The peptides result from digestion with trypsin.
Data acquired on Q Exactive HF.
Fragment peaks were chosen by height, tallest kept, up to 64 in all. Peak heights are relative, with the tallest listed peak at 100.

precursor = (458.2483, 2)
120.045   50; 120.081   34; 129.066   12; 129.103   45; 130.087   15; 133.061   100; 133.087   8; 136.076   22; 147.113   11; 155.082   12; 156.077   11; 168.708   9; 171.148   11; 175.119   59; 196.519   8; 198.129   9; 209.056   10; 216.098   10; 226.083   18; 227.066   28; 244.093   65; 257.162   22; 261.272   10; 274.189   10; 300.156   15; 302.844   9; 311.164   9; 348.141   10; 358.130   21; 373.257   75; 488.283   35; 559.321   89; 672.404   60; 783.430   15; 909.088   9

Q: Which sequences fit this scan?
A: DQIADVVR
Confidence: 0.99

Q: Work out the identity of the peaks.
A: [(175.119, "y1"), (274.189, "y2"), (373.257, "y3"), (488.283, "y4"), (559.321, "y5"), (672.404, "y6"), (244.093, "b2"), (257.162, "y2-NH3"), (783.430, "y7-NH3"), (226.083, "b2-H2O"), (227.066, "b2-NH3"), (216.098, "a2"), (300.156, "internal IAD")]

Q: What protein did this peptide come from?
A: Probable glucan 1,3-beta-glucosidase A (exgA, A1D4Q5, Neosartorya fischeri), residues 228 to 235 (not unique: other genes encoding it, 1).

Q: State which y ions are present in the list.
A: y1, y2, y3, y4, y5 and y6.

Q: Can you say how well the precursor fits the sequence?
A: Compared with the calculated m/z (458.2483), the error amounts to -0.1 ppm.

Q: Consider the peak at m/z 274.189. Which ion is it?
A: Assignment for m/z 274.189: y2, i.e. the last 2 residues (VR), charge 1+.